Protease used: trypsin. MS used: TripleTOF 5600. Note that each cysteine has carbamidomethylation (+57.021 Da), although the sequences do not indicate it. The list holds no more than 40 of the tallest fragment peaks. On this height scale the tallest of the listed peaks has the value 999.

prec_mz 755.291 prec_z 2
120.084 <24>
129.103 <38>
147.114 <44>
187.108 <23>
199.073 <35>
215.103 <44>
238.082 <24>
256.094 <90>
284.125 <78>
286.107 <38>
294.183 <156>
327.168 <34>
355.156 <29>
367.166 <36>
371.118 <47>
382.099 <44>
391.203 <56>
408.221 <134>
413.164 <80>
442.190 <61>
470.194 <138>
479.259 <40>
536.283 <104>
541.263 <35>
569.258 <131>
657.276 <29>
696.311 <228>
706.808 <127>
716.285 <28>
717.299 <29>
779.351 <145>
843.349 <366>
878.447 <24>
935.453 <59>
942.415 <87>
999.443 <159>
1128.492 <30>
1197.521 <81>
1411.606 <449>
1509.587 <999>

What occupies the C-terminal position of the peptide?
The residue is lysine (K).

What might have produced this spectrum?
  VDS(ph)EGVM(ox)CGANFK - 99%

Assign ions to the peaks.
  147.114 y1
  294.183 y2
  408.221 y3
  479.259 y4
  536.283 y5
  696.311 y6
  843.349 y7
  942.415 y8
  999.443 y9
  1128.492 y10
  215.103 b2
  382.099 b3
  129.103 y1-H2O
  391.203 y3-NH3
  779.351 y7-CH4SO
  1197.521 y11-H3PO4
  284.125 b3-H3PO4
  413.164 b4-H3PO4
  470.194 b5-H3PO4
  569.258 b6-H3PO4
  716.285 b7-H3PO4
  187.108 a2
  120.084 F immonium

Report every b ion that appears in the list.
b2 and b3.